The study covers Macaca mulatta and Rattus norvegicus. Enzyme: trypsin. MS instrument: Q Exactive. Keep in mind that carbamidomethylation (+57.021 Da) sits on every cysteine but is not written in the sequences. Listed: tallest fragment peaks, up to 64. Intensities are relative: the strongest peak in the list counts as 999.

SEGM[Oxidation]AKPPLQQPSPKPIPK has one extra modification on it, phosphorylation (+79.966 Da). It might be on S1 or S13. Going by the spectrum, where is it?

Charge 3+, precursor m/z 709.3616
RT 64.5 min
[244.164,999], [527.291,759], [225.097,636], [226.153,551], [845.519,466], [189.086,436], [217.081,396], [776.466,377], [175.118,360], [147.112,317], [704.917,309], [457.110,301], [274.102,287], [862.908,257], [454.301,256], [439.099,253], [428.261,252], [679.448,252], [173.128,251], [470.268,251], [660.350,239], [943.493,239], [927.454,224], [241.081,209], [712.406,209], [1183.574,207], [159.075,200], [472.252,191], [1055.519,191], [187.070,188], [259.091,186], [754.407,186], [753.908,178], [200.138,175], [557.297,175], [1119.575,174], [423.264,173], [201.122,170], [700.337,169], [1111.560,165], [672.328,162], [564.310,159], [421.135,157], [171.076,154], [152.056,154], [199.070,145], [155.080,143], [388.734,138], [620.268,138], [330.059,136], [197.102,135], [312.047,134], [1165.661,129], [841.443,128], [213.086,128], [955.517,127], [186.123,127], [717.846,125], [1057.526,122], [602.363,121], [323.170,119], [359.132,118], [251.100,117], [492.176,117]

It sits on S13: SEGM[Oxidation]AKPPLQQPS[Phospho]PKPIPK. S13 fits b2 at 217.081, b3 at 274.102 and y8 at 943.493; the alternative, S1, fails to.

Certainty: 99%
What each peak is:
m/z 244.164: y2
m/z 226.153: y2-H2O
m/z 845.519: y8-H3PO4
m/z 189.086: a2
m/z 217.081: b2
m/z 147.112: y1
m/z 704.917: y13-H3PO4++
m/z 274.102: b3
m/z 454.301: y4
m/z 679.448: y6
m/z 943.493: y8
m/z 927.454: b9
m/z 1183.574: b11
m/z 472.252: y8++
m/z 1055.519: b10
m/z 754.407: y13++ isotope
m/z 753.908: y13++
m/z 1119.575: b11-CH4SO
m/z 423.264: y8-H3PO4++
m/z 700.337: int(PS[Phospho]PKPI)
m/z 564.310: int(PPLQQ)
m/z 421.135: b4
m/z 199.070: b2-H2O
m/z 620.268: b6
m/z 492.176: b5